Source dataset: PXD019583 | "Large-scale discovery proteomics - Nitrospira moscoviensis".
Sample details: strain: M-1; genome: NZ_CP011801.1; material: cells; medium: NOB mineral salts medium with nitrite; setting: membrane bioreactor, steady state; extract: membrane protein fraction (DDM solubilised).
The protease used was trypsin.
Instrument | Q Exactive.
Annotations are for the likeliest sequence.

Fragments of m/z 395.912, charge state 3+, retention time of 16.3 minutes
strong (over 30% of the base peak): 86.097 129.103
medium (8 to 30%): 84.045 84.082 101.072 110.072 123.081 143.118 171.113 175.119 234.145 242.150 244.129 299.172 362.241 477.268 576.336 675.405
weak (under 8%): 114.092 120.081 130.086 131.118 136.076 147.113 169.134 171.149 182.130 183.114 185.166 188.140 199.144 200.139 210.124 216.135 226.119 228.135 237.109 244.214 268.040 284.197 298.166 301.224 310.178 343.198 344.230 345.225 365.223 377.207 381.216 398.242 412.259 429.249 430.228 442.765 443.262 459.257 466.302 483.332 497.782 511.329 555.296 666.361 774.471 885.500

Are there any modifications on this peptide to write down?
Negative.

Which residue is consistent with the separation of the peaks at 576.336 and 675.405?
The spacing of 99.069 matches valine (V), whose residue mass is 99.068.

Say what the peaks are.
mz,ion
147.11,y1
234.15,y2
362.24,y3
477.27,y4
576.34,y5
675.41,y6
774.47,y7
171.11,b2
284.20,b3
412.26,b4
511.33,b5
129.10,y1-18
130.09,y1-17
216.14,y2-18
344.23,y3-18
459.26,y4-18
885.50,y8-17
442.77,y8-18^2
143.12,a2
483.33,a5
171.15,int VV-28
199.14,int VV
200.14,int QV-28
228.14,int QV
242.15,int LQ
244.13,int DK
299.17,int GLQ
343.20,int VDK
398.24,int GLQV
430.23,int VDKS
84.05,Q-17 immonium
84.08,K-17 immonium
86.10,L/I immonium
101.07,Q immonium

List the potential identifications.
LGLQVVVDKSK (very strong, 99%)

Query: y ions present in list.
y1, y2, y3, y4, y5, y6 and y7.

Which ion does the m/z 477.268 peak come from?
The signal at m/z 477.268 is annotated y4: the last 4 residues (DKSK), charge 1+.

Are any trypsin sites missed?
The missed-cleavage count is 1, with no cut after K9.

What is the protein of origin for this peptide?
Putative Outer membrane chaperone Skp (Modular protein) (NITMOv2_3539, A0A0K2GG71), residues 201 to 211.